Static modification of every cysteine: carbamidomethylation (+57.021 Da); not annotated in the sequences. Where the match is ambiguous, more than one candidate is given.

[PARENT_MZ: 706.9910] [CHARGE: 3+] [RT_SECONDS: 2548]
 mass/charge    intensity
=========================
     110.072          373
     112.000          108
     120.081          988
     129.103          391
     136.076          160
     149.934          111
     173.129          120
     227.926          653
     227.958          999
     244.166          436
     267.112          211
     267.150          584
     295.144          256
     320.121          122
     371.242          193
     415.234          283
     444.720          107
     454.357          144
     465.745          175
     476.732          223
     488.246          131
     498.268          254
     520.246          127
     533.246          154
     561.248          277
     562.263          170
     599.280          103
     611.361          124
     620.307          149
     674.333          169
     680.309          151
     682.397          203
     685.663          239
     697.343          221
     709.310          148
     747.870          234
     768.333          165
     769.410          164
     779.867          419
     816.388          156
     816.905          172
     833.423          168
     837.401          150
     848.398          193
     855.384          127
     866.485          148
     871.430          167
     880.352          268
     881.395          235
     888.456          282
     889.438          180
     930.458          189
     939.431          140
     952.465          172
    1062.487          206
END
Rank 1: no confident match
Measured neutral mass: 2117.951 Da

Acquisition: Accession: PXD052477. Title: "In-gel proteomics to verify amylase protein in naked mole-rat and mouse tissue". Organisms in this study: Mus musculus and Heterocephalus glaber. Recorded for this sample: extract: in-gel tryptic digest. Peptides were produced with trypsin as the protease. Instrument and fragmentation method: Orbitrap Exploris 480, HCD.